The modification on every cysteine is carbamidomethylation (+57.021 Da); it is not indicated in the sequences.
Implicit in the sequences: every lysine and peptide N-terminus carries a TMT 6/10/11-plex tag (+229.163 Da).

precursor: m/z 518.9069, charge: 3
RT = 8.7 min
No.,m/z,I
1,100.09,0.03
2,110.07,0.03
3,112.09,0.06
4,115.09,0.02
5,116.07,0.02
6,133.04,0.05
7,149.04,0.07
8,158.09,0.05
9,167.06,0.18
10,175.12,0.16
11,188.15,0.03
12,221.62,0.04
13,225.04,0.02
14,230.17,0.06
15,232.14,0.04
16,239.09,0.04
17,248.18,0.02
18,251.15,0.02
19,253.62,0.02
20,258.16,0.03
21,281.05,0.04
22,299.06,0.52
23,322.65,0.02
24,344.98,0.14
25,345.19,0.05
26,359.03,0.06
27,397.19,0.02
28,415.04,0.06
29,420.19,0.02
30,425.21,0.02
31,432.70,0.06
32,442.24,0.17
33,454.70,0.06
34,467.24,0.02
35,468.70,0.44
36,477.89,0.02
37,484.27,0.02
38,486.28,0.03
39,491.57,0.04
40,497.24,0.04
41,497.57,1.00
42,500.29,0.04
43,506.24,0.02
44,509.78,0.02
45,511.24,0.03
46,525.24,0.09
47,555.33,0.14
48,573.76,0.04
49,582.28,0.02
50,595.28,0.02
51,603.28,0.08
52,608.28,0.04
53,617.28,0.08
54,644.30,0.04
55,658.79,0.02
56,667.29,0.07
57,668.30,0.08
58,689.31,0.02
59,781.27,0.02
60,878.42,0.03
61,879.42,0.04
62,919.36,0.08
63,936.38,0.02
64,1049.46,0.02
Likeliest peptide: DRCCDLPSM(+15.99)R (99%)
PTMs: oxidation on M9; Chemical formula: C57[13C]4H104N19[15N]O21S3; Mass error: +2.4 ppm; Explained intensity: 57%; Bonds covered: 7 of 9; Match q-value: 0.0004; Protein match: Collagen alpha-1(XII) chain (COL12A1, P13944); Protein positions: 2722-2731; Organism: Gallus gallus; Neutral mass: 1553.699 Da; Stretches of unproven order: C3-D5
Peaks accounted for: {"immonium R-NH3": 112.09, "immonium C(cam)": 133.04, "y1-NH3": 158.09, "y1": 175.12, "y4-CH4SO++": 221.62, "tag ion": 230.17, "b2++": 251.15, "y4++": 253.62, "y2-CH4SO": 258.16, "b3-NH3++": 322.65, "b1": 345.19, "y4-CH4SO": 442.24, "b5++": 468.70, "b2-NH3": 484.27, "prec-CH4SO+++": 497.57, "y4": 506.24, "b6++": 525.24, "y5-CH4SO": 555.33, "b7++": 573.76, "b8-H2O++": 608.28, "b8++": 617.28, "b3-NH3": 644.30, "b5-NH3": 919.36, "b5": 936.38, "b6": 1049.46}

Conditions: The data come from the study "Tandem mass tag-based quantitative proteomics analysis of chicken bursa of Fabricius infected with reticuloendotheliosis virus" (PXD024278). The sample originates from Gallus gallus. Experimental condition: strain: specific-pathogen-free chicken; material: bursa of Fabricius; fraction: 5. Enzyme used for proteolysis: trypsin. Mass spectrometer Q Exactive Plus, fragmentation HCD.